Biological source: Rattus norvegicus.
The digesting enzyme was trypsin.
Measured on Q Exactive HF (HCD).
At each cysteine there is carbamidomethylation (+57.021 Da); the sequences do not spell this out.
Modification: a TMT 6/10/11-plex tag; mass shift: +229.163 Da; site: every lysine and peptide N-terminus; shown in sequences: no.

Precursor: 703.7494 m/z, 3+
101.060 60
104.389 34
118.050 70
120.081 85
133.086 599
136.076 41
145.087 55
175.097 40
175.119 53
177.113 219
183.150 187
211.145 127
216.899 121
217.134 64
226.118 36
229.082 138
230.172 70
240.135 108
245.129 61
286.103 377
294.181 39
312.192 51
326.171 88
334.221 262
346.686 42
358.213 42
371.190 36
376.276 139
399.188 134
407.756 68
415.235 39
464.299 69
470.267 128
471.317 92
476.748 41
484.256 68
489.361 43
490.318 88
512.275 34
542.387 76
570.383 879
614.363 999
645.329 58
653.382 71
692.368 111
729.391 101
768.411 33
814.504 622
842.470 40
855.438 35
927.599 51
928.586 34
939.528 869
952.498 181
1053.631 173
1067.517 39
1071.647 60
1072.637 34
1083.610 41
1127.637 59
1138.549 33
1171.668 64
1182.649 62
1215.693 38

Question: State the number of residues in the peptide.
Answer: Peptide length = 18 residues.

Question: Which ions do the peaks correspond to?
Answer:
y1 +R: 175.119
y5: 614.363
y6 +D: 729.391
y7 +L: 842.470
y8 +P: 939.528
y8++: 470.267
y11 +GSV: 1182.649
b3 +LAG: 471.317
b4 +V: 570.383
b6 +PF: 814.504
b9 +LGS: 1071.647
b9-H2O: 1053.631
a4: 542.387
internal PL-CO: 183.150
internal PL: 211.145
internal PF-CO: 217.134
internal PQ: 226.118
internal PF: 245.129
internal PLD: 326.171
internal PFL: 358.213
internal PFLG: 415.235
immonium F: 120.081
intact tag: 230.172

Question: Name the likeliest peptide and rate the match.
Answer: LAGVPFLGSVPLDPQLTR (99%)

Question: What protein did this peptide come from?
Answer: Cytosolic Fe-S cluster assembly factor NUBP2 (Nubp2, Q68FS1), residues 217 to 234.

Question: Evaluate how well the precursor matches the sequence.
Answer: Computed m/z 703.7472, giving +3.2 ppm error.